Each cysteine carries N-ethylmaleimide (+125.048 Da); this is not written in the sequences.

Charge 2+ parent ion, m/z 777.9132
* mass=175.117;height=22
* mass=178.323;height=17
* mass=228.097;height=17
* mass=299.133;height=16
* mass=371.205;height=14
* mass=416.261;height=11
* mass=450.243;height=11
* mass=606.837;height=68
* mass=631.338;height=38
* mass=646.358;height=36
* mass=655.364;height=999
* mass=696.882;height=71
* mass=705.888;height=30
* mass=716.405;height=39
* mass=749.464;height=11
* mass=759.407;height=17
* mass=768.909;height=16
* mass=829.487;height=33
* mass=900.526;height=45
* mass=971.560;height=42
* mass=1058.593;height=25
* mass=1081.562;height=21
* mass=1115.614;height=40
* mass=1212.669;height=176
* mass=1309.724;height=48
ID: GSTPPGSAALSNVLQR
Certainty: confident
PTMs: none | Calculated mass: 1553.8162 Da | Matched intensity: 92% | Backbone bonds with an ion: 11 of 15 | Measured neutral mass: 1553.812 Da
Assignments:
mz,ion
175.117,y1
228.097,b3-H2O
416.261,y3
606.837,y12++
646.358,y13-H2O++
655.364,y13++
696.882,y14-H2O++
705.888,y14++
716.405,y6
768.909,prec-H2O++
829.487,y7
900.526,y8
971.560,y9
1058.593,y10
1115.614,y11
1212.669,y12
1309.724,y13

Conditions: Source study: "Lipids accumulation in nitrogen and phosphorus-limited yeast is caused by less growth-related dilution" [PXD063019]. The study covers Yarrowia lipolytica and Rhodotorula toruloides. Sample details: strain: IFO0880; material: cells; method: label-free data-dependent acquisition, Orbitrap Fusion Lumos. Proteins were subjected to digestion with trypsin. The experiment used HCD for fragmentation.